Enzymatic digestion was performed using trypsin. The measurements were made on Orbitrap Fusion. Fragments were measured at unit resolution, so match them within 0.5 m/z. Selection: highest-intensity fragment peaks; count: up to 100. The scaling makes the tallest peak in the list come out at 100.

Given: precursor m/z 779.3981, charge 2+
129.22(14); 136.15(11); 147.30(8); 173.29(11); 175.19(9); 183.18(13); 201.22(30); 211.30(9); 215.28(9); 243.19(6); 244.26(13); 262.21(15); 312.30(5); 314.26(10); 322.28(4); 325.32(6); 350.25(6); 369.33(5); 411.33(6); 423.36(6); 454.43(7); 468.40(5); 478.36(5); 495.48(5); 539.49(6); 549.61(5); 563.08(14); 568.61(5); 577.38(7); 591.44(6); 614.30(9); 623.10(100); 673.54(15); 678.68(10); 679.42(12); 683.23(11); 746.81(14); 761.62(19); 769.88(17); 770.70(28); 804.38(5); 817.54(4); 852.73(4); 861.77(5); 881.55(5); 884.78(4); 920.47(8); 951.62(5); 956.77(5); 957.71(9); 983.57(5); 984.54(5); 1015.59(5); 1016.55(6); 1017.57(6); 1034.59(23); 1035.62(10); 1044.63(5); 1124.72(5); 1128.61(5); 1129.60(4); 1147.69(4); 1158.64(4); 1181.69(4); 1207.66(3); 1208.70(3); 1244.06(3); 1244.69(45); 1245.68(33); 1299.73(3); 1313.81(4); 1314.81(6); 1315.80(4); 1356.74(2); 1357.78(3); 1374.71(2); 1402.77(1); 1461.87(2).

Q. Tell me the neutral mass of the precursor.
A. Neutral mass = 2 × (m/z − 1.00728) = 1556.782 Da.

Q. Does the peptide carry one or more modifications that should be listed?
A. No.

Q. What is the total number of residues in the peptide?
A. 14 amino acid residues.

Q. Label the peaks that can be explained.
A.
a2	173.29
y1	175.19
b2-H2O	183.18
b2	201.22
y2-H2O	244.26
y2	262.21
b3	314.26
b4	411.33
y11 2+	623.10
y12 2+	679.42
p-H2O 2+	770.70
b8	881.55
y8	920.47
y9-H2O	1016.55
y9	1034.59
y9 isotope	1035.62
y10	1147.69
b11	1181.69
y11	1244.69
y11 isotope	1245.68
y12	1357.78

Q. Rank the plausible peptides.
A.
1. SLIPINENTQADSR 99%

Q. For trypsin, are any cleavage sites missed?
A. No.

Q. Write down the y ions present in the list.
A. y1, y2, y8, y9, y10, y11 and y12.

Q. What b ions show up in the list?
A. b2, b3, b4, b8 and b11.